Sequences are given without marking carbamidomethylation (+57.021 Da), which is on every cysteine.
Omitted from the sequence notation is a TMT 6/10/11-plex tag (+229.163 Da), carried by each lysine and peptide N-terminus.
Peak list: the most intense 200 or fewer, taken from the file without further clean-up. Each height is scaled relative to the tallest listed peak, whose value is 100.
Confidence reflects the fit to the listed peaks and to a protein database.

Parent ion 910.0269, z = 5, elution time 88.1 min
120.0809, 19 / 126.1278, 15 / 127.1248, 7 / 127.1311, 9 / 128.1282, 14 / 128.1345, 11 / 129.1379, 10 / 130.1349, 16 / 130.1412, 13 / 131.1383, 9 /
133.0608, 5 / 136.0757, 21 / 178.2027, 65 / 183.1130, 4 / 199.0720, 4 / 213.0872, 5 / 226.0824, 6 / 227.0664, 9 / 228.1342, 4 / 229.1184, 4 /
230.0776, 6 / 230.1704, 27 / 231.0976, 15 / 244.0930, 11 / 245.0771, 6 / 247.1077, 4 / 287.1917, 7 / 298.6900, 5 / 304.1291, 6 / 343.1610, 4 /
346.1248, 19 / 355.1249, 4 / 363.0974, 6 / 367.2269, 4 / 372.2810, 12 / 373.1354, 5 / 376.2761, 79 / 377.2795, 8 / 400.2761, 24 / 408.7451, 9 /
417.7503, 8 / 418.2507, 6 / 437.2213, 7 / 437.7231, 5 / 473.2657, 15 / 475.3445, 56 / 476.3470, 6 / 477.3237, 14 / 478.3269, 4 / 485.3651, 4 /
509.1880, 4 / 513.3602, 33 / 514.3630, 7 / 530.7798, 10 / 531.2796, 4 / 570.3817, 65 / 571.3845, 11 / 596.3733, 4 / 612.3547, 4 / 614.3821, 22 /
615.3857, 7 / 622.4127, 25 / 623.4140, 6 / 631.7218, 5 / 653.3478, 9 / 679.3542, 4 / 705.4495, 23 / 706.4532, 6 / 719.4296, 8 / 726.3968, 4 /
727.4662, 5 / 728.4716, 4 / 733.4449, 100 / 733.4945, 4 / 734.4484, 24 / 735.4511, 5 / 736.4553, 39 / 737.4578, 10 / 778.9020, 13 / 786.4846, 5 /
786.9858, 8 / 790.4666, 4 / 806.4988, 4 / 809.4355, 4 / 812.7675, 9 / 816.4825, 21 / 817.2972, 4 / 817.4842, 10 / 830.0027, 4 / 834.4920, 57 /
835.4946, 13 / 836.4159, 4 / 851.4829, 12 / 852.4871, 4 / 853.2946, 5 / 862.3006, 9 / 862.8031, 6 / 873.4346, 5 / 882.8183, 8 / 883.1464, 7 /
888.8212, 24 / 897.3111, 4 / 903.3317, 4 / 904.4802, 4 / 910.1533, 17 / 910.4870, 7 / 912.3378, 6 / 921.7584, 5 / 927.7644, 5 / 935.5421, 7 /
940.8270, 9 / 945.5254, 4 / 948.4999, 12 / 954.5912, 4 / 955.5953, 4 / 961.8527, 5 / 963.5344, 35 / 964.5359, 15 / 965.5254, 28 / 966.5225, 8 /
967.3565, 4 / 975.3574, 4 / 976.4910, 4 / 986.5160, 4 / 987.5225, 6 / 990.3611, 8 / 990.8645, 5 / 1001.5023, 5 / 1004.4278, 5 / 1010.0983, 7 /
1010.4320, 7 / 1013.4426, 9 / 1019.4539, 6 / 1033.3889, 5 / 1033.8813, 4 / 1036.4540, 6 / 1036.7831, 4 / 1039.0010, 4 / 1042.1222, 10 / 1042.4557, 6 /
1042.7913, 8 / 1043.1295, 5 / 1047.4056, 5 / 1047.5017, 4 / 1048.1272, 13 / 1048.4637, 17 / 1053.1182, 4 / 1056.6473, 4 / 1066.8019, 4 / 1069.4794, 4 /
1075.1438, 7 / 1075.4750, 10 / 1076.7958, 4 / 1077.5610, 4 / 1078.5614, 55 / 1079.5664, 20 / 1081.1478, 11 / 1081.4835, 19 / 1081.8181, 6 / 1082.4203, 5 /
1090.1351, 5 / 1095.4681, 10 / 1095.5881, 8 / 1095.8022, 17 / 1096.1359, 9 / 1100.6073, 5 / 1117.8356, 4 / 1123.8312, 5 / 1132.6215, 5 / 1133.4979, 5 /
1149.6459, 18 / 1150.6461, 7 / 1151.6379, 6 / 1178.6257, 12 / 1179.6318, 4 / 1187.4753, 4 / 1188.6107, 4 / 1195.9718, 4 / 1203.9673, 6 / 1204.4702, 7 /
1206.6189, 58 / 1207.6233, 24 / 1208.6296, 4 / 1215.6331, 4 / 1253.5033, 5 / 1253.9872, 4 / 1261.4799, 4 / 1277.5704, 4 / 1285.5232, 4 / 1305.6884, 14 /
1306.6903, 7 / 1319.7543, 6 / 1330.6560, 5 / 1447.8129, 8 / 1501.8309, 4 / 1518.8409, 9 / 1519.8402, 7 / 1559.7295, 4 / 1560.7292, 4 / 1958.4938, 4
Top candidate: GILGYTEDQVVSCDFNSNSHSSTFDAGAGIALNDNFVK and a calcium ion in place of two protons (+37.947 Da), position not fixed by the fragments
Est. probability: 0.90
Measured neutral mass: 4545.098 Da
Explained peaks: 733.4449 is b5, 376.2761 is y1, 570.3817 is b4, 1206.6189 is b9, 834.4920 is b6, 475.3445 is y2, 1078.5614 is b8, 736.4553 is y4, 963.5344 is b7, 513.3602 is b3, 965.5254 is y6, 230.1704 is whole tag, 622.4127 is y3, 1207.6233 is b9 isotope, 400.2761 is b2, 734.4484 is b5 isotope, 705.4495 is a5, 136.0757 is immonium Y, 816.4825 is b6-H2O, 1079.5664 is b8 isotope, 346.1248 is TED internal, 120.0809 is immonium F, 1081.4835 is y28+++ isotope, 1149.6459 is y8, 1048.4637 is y27+++ isotope, 130.1349 is tag reporter, 231.0976 is TE internal, 964.5359 is b7 isotope, 126.1278 is tag reporter, 1305.6884 is b10, 128.1282 is tag reporter, 835.4946 is b6 isotope, 1048.1272 is y27+++, 130.1412 is tag reporter, 851.4829 is y5, 372.2810 is a2, 948.4999 is y6-NH3, 1178.6257 is a9, 128.1345 is tag reporter, 1081.1478 is y28+++, 244.0930 is DQ internal, 571.3845 is b4 isotope, 817.4842 is b6-H2O isotope, 129.1379 is tag reporter, 737.4578 is y4 isotope, 127.1311 is tag reporter, 227.0664 is ED-H2O internal, 131.1383 is tag reporter, 1518.8409 is y13, 966.5225 is y6 isotope, 377.2795 is y1 isotope, 1447.8129 is y12, 719.4296 is y4-NH3, 1150.6461 is y8 isotope, 127.1248 is tag reporter, 287.1917 is b1, 1306.6903 is b10 isotope, 514.3630 is b3 isotope, 935.5421 is a7, 1519.8402 is y13 isotope, 623.4140 is y3 isotope, 476.3470 is y2 isotope, 230.0776 is ND internal, 1319.7543 is y10, 1081.8181 is y28+++ 2nd isotope, 706.4532 is a5 isotope, 363.0974 is SCD internal, 245.0771 is ED internal, 373.1354 is EDQ internal, 1132.6215 is y8-NH3, 213.0872 is TE-H2O internal, 735.4511 is b5 2nd isotope, 806.4988 is a6, 945.5254 is b7-H2O, 228.1342 is QV internal, 1179.6318 is a9 isotope, 1208.6296 is b9 2nd isotope, 1188.6107 is b9-H2O, 355.1249 is EDQ-H2O internal, 836.4159 is y14++, 509.1880 is YTED internal, 852.4871 is y5 isotope, 485.3651 is a3, 1039.0010 is y18-NH3++, 343.1610 is DQV internal, 1047.5017 is y18++, 1501.8309 is y13-NH3

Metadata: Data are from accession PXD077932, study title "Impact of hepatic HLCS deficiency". The sample derives from Mus musculus. Sample details: run type: fraction series; material: liver; genotype: Hlcs floxed; time: 24 h fasted; tmt mix: eGFP-injected control and iCre-injected Hlcs liver knockout; fraction: 4. The peptides come from proteins digested with trypsin. Precursors were fragmented using HCD; instrument: Orbitrap Fusion Lumos.